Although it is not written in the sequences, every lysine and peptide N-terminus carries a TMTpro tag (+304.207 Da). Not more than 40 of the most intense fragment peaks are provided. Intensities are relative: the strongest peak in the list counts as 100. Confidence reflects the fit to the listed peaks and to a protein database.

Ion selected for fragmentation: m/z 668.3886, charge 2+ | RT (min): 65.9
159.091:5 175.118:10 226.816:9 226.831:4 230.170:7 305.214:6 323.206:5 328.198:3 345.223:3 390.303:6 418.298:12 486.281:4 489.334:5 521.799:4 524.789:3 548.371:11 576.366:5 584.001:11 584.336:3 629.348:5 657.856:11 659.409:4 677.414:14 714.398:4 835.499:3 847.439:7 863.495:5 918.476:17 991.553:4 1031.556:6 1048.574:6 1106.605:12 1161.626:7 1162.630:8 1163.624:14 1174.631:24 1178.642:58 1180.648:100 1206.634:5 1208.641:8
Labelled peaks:
159.091  Imm-W
175.118  y1
305.214  cleaved tag
328.198  y3-NH3
345.223  y3
390.303  a1
418.298  b1
489.334  b2
548.371  a3
576.366  b3
659.409  b4-H2O
677.414  b4
835.499  a5
847.439  y7
863.495  b5
918.476  y8
991.553  b6
1048.574  b7
Best hit: LASTWQGIR - 99%
Calculated monoisotopic mass: 1334.7631 Da
Precursor error: -0.4 ppm
Bond coverage: 8 of 8
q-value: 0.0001

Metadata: Protease used: trypsin. Acquisition was done on Orbitrap Fusion Lumos.